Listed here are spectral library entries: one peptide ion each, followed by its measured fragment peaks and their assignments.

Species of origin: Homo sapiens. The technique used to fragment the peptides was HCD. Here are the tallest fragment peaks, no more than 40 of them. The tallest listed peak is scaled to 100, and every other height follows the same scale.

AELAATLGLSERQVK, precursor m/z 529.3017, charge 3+
102.056	35	imm E
110.072	9	?
115.087	8	int. AA-CO
120.081	13	?
129.102	14	y1-H2O+
130.086	16	y1-NH3+
136.076	15	?
143.082	11	int. AA
143.118	7	?
147.113	17	y1+
155.082	31	?
157.134	20	int. LA-CO
173.092	100	a2+
185.129	28	int. LA
187.144	25	int. TL-CO
197.129	7	int. TL-H2O
201.087	81	b2+
215.139	15	int. TL
226.119	15	int. AAT-H2O
244.129	17	int. AAT
256.166	8	int. LAA
268.165	7	?
272.160	6	int. TLG
314.171	12	b3+
339.203	11	?
357.213	9	y3-NH3+
458.765	12	y8++
515.307	14	y9++
565.830	9	y10++
601.349	9	y11++
636.867	9	y12++
659.384	6	y5+
746.416	36	y6+
788.426	11	?
859.500	18	y7+
898.511	6	y8-H2O+
899.498	11	y8-NH3+
916.521	85	y8+
1029.607	24	y9+
1130.654	11	y10+
Probability correct: 99%

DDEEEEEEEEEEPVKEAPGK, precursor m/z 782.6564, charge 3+
110.441	9	?
129.102	14	y1-H2O+
185.055	55	?
195.077	11	?
203.066	41	a2+
231.060	70	b2+
231.096	10	int. EE-CO
241.081	87	int. EE-H2O
245.077	10	int. DE
259.091	64	int. EE
283.176	15	y3-H2O+
301.185	100	y3+
324.117	10	?
342.091	10	b3-H2O+
352.114	31	?
360.104	31	b3+
370.125	49	int. EEE-H2O
372.224	29	y4+
388.133	15	int. EEE
413.743	9	?
468.759	9	y9-H2O++
481.155	11	?
499.162	11	?
501.266	10	y5+
525.302	30	int. PVKEA
629.365	23	y6+
671.334	12	y12++
718.336	9	?
800.368	25	y14++
800.855	10	?
825.478	63	y8+
864.889	28	y15++
865.405	10	?
874.500	9	?
921.417	10	?
929.411	16	y16++
954.529	16	y9+
1083.576	10	y10+
1212.598	11	y11+
2167.200	9	?
Probability correct: 99%